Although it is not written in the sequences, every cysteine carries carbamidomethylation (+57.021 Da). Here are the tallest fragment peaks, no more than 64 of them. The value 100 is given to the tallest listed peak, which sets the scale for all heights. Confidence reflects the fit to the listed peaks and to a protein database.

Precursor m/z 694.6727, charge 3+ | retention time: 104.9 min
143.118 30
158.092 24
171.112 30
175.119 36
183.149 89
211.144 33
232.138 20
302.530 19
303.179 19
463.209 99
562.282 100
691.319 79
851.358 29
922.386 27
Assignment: LGLGLLETFSEACEVCAGR - 0.99
Mods: only the fixed ones; Formula: C88H144N24O30S2; Calculated mass: 2080.9922 Da; Matched intensity: 78%; Neutral mass: 2080.996 Da; Order not shown by the fragments: L1-G2, L3-E11
What each peak is: 175.119 [y1]; 232.138 [y2]; 303.179 [y3]; 463.209 [y4]; 562.282 [y5]; 691.319 [y6]; 851.358 [y7]; 922.386 [y8]; 171.112 [b2]; 158.092 [y1-NH3]; 143.118 [a2]

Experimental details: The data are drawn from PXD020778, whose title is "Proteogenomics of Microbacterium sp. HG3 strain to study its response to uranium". Derived from Microbacterium sp. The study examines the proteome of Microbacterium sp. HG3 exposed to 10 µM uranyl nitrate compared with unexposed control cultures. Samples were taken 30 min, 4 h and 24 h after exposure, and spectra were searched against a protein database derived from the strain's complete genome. Experimental condition: strain: HG3. The proteins underwent trypsin digestion. Instrument of acquisition: Q Exactive HF.